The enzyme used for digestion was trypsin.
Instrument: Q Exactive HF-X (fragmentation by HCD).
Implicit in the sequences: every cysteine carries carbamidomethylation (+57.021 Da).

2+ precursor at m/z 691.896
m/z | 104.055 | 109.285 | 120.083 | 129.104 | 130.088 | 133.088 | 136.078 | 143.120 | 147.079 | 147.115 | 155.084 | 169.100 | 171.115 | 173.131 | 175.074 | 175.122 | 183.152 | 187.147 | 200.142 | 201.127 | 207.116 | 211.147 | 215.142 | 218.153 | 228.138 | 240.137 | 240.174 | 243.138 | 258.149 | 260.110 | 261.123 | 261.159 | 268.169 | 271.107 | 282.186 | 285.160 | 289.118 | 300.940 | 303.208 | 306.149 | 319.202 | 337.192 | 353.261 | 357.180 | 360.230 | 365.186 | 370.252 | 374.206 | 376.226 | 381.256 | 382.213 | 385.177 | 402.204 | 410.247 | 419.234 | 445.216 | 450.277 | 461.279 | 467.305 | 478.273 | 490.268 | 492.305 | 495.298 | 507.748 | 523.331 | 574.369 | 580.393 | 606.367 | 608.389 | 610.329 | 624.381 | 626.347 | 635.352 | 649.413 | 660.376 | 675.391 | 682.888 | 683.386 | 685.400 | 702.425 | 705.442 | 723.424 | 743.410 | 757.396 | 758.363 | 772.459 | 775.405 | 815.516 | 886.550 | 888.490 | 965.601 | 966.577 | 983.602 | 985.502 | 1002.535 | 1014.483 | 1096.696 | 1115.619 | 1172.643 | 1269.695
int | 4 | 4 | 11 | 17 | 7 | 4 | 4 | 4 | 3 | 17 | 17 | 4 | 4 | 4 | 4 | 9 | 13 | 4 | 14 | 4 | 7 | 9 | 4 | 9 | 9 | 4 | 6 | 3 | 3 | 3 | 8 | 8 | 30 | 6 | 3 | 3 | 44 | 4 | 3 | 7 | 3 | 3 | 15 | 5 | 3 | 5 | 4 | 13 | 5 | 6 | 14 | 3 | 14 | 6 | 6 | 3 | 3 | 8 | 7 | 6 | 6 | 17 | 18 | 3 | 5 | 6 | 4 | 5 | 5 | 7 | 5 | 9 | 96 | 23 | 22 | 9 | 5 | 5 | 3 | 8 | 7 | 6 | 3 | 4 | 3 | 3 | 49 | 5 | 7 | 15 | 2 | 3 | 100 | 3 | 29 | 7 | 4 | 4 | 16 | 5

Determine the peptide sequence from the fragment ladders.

The neutral mass calculated from the precursor m/z 691.896 and charge 2+ is 1381.777 Da.

The y ladder begins at 19.018 (water plus a proton) and is read from the C-terminus:
y1 147.115: +128.097 = K
y2 218.153: +71.038 = A
y3 319.202: +101.049 = T
y4 376.226: +57.024 = G
y5 490.268: +114.042 = N
y7 660.376: +170.108 = a gap that may be A + V, or G + L/I (this step gives no order)
y8 775.405: +115.029 = a gap consistent with D
y9 888.490: +113.085 = L/I
y10 1002.535: +114.045 = N
y11 1115.619: +113.084 = L/I
y12 1172.643: +57.024 = G
y13 1269.695: +97.052 = P
Last y -> MH+ (whole peptide): 113.09 = L/I

b ions, from the N-terminus, starting at a proton (1.007):
b2 211.147: +210.140 = a gap that may be L/I + P (this step gives no order)
b3 268.169: +57.022 = G
b4 381.256: +113.087 = L/I
b5 495.298: +114.042 = N
b6 608.389: +113.091 = L/I

These singly charged ions give only part of the sequence: LPGLNL(115.029 Da)(170.108 Da)NGTAK. Read L as L or I.

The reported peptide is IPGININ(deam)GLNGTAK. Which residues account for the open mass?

115.029: N(deam), 115.027 by calculation
170.108: GL, 170.106 by calculation
Total: 1381.757 Da calculated, 1381.777 Da from the precursor.

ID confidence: confident
Annotated peaks: 129.104 = y1-H2O | 130.088 = y1-NH3 | 143.120 = int. GI-CO | 147.115 = y1 | 155.084 = int. PG | 171.115 = int. GI | 183.152 = a2 | 200.142 = y2-H2O | 201.127 = y2-NH3 | 211.147 = b2 | 218.153 = y2 | 228.138 = int. IN | 240.174 = a3 | 268.169 = b3 | 285.160 = int. GIN | 319.202 = y3 | 353.261 = a4 | 376.226 = y4 | 381.256 = b4 | 382.213 = int. PGIN | 467.305 = a5 | 478.273 = b5-NH3 | 490.268 = y5 | 495.298 = b5 | 580.393 = a6 | 608.389 = b6 | 610.329 = int. PGININ(deam) | 626.347 = y13-H2O++ | 635.352 = y13++ | 660.376 = y7 | 682.888 = parent-H2O++ | 683.386 = parent-NH3++ | 757.396 = y8-H2O | 775.405 = y8 | 888.490 = y9 | 985.502 = y10-NH3 | 1002.535 = y10 | 1115.619 = y11 | 1172.643 = y12 | 1269.695 = y13